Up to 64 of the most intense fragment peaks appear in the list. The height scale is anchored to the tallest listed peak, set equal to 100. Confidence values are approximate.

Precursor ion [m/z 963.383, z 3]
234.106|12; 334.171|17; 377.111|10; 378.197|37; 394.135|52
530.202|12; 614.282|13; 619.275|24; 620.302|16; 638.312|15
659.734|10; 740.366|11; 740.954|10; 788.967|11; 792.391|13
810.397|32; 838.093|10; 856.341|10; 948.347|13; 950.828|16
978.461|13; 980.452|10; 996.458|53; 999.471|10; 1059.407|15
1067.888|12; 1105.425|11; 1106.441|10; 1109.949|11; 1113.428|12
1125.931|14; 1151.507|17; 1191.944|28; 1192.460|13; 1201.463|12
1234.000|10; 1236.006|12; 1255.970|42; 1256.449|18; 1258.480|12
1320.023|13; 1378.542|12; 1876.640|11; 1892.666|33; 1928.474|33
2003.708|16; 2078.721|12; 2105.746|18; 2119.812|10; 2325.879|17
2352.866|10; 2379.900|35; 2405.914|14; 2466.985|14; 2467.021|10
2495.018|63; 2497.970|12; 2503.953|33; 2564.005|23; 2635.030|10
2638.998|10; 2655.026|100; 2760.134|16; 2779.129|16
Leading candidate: LYTPYTAGEPC[Carbamidomethyl]ASC[Carbamidomethyl]PDHC[Carbamidomethyl]EDGLC[Carbamidomethyl]TN
Chance of being right: 90%
PTMs: carbamidomethylation on C11, carbamidomethylation on C14, carbamidomethylation on C18 and carbamidomethylation on C23
Chemical formula: C118H174N32O45S4
Monoisotopic mass: 2887.1194 Da
Intensity explained: 49%
Bonds covered: 8 of 24
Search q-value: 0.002
Organism: Mus musculus
Measured neutral mass: 2887.127 Da
Termini: one end was not made by the enzyme
Peak labels: y2 = 234.106, y3-NH3 = 377.111, b3 = 378.197, y3 = 394.135, int. PYTAGE = 619.275, b5-H2O = 620.302, b5 = 638.312, b7-H2O = 792.391, b7 = 810.397, b9-H2O = 978.461, b9 = 996.458, y9 = 1105.425, y20(2+) = 1125.931, y22(2+) = 1255.970, b24(2+) = 1378.542, y16 = 1892.666, y17-H2O = 2003.708, y18 = 2078.721, a22 = 2466.985, b22 = 2495.018, b23 = 2655.026

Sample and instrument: Sample source (organism): Mus musculus. The proteins underwent trypsin digestion. Spectra from timsTOF Pro. Fragments with a clear isotope pattern were recalculated as singly charged ions.